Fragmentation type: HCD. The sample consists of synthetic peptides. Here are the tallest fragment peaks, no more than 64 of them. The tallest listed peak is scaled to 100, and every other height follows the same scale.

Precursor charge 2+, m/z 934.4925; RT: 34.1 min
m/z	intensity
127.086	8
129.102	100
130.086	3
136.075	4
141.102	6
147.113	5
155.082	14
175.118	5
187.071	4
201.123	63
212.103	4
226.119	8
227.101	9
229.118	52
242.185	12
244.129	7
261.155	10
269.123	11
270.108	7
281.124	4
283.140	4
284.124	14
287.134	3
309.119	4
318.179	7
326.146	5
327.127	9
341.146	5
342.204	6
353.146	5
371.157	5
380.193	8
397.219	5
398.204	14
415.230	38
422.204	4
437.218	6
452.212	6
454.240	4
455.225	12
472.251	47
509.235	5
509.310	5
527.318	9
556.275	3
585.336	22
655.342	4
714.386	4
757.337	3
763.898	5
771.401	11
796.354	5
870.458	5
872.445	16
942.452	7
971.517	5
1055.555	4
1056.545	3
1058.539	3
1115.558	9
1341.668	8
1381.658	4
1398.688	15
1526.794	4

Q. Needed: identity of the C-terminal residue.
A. Lysine [K].

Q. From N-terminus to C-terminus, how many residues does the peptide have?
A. It contains 19 residues.

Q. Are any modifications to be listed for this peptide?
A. Negative.

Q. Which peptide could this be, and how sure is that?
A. DLIKGPEGSVTGELGPGNK
Posterior probability: 99%

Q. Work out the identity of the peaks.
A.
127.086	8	int(GP-CO)
129.102	100	y1-H2O+
130.086	3	y1-NH3+
136.075	4	n/a
141.102	6	n/a
147.113	5	y1+
155.082	14	int(GP)
175.118	5	n/a
187.071	4	int(EG)
201.123	63	a2+
212.103	4	int(GPG)
226.119	8	n/a
227.101	9	int(PE)
229.118	52	b2+
242.185	12	int(IK)
244.129	7	y2-NH3+
261.155	10	y2+
269.123	11	int(PGN)
270.108	7	n/a
281.124	4	n/a
283.140	4	n/a
284.124	14	int(GPE)
287.134	3	n/a
309.119	4	n/a
318.179	7	y3+
326.146	5	int(GPGN)
327.127	9	n/a
341.146	5	int(GPEG)
342.204	6	b3+
353.146	5	n/a
371.157	5	int(PEGS)
380.193	8	n/a
397.219	5	y4-H2O+
398.204	14	y4-NH3+
415.230	38	y4+
422.204	4	n/a
437.218	6	n/a
452.212	6	n/a
454.240	4	n/a
455.225	12	y5-NH3+
472.251	47	y5+
509.235	5	n/a
509.310	5	b5-H2O+
527.318	9	b5+
556.275	3	n/a
585.336	22	y6+
655.342	4	n/a
714.386	4	y7+
757.337	3	n/a
763.898	5	y16++
771.401	11	y8+
796.354	5	n/a
870.458	5	n/a
872.445	16	y9+
942.452	7	n/a
971.517	5	y10+
1055.555	4	n/a
1056.545	3	n/a
1058.539	3	y11+
1115.558	9	y12+
1341.668	8	y14+
1381.658	4	y15-NH3+
1398.688	15	y15+
1526.794	4	y16+